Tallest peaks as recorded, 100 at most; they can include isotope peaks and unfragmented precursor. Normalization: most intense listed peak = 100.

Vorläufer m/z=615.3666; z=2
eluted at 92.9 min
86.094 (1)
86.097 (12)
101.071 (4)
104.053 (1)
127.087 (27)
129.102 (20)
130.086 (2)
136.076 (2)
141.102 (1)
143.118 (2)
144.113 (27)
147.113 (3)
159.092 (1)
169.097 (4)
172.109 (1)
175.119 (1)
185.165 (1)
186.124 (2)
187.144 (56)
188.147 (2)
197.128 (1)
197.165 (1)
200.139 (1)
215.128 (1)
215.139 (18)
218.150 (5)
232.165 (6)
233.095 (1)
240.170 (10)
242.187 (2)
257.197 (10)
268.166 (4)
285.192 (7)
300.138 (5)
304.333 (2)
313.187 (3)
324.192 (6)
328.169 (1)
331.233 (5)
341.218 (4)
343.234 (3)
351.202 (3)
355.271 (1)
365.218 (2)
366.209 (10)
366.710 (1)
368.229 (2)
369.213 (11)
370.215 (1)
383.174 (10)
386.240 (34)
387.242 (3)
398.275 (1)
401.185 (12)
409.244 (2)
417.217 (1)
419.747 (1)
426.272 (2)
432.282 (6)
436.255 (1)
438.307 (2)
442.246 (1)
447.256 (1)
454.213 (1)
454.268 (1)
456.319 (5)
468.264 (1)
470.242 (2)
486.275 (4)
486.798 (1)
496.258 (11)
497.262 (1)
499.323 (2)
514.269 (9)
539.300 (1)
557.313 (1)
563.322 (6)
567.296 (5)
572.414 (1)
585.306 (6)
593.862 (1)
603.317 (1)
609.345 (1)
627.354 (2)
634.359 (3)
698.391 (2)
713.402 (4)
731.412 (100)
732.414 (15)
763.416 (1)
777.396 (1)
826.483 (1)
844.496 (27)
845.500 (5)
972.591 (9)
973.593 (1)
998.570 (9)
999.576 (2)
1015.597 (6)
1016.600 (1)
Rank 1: TLK(carb)IPAMTIAK 0.90
Chemical formula: C55H100N14O15S; Calculated monoisotopic mass: 1228.7213 Da; Precursor mass error: -2.2 ppm; Matched intensity: 70%; Protein match: 60 kDa heat shock protein, mitochondrial (HSPD1, P10809); Residues: 471-481; Organism: Homo sapiens; Observed mass: 1228.719 Da
Peak identities:
86.097 → immonium L/I
104.053 → immonium M
129.102 → y1-H2O
130.086 → y1-NH3
141.102 → int PA-CO
147.113 → y1
169.097 → int PA
187.144 → a2
188.147 → a2 M+1
197.128 → b2-H2O
200.139 → y2-H2O
215.139 → b2
218.150 → y2
233.095 → int MT
257.197 → int LK(carb)-CO
285.192 → int LK(carb)
300.138 → int PAM
331.233 → y3
366.209 → y7++
366.710 → y7++ M+1
368.229 → b3-H2O
369.213 → b3-NH3
370.215 → b3-NH3 M+1
386.240 → b3
387.242 → b3 M+1
398.275 → int LK(carb)I
401.185 → int PAMT
417.217 → int AMTI
432.282 → y4
499.323 → b4
514.269 → int PAMTI
563.322 → y5
585.306 → int PAMTIA
634.359 → y6
713.402 → y7-H2O
731.412 → y7
732.414 → y7 M+1
826.483 → y8-H2O
844.496 → y8
845.500 → y8 M+1
998.570 → y9-NH3
999.576 → y9-NH3 M+1
1015.597 → y9
1016.600 → y9 M+1

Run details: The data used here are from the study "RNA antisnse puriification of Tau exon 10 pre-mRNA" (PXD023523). Sample organism: Homo sapiens. The sample: strain: SH-SY5Y; material: cells; genotype: stably expressing Tau minigene; treatment: Tau minigene pre-mRNA probe pull-down; extract: RNA antisense purification after UV crosslinking. Enzyme used for proteolysis: trypsin. The instrument in this experiment was Q Exactive HF; ions were fragmented by HCD.